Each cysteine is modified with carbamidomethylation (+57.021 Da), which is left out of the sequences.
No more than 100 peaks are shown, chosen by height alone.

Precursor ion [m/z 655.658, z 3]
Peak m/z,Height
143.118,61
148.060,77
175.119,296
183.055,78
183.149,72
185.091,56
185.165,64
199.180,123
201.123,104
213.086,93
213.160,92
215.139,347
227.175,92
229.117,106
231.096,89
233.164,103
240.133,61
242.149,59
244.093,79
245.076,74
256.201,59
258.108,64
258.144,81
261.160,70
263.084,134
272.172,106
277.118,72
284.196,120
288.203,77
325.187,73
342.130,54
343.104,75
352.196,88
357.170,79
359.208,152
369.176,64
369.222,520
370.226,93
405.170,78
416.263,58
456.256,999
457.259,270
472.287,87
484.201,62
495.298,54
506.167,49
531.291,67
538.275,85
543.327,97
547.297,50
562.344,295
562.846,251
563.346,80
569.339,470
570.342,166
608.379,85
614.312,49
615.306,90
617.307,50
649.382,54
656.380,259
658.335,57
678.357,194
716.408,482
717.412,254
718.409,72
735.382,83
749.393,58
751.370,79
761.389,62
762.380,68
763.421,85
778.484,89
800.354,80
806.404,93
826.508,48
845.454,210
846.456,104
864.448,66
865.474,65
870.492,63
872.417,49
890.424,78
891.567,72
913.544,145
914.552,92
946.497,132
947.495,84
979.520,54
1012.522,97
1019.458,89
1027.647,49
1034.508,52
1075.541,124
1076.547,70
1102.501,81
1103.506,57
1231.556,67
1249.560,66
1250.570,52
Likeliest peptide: [+43.0058]-IDQSKFQETEFLSPPR
How sure: 70%
Other possibilities: IDQSK[+43.0058]FQETEFLSPPR 20%
The peaks do not settle the modification site.
Protein: Lamina-associated polypeptide 2, isoform alpha (TMPO, P42166) | Residues: 412-427
Peak annotations under the best match: 175.119 y1 | 272.172 y2 | 352.196 y3-NH3 | 369.222 y3 | 370.226 y3 isotope | 456.256 y4 | 457.259 y4 isotope | 538.275 y9^2+ | 569.339 y5 | 570.342 y5 isotope | 615.306 b5 | 716.408 y6 | 717.412 y6 isotope | 718.409 y6 2nd isotope | 762.380 b6 | 845.454 y7 | 846.456 y7 isotope | 872.417 b7-H2O | 890.424 b7 | 946.497 y8 | 947.495 y8 isotope | 1075.541 y9 | 1076.547 y9 isotope | 1102.501 b9-H2O | 1103.506 b9-H2O isotope | 1231.556 b10-H2O | 1249.560 b10 | 1250.570 b10 isotope

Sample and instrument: Sample source (organism): Homo sapiens. The sample: run type: fraction series; strain: Jurkat; material: cell lysate; extract: ubiquitinated peptides (COFRADIC enrichment); method: Q Exactive. Proteolysis: trypsin. The spectra were recorded with HCD fragmentation.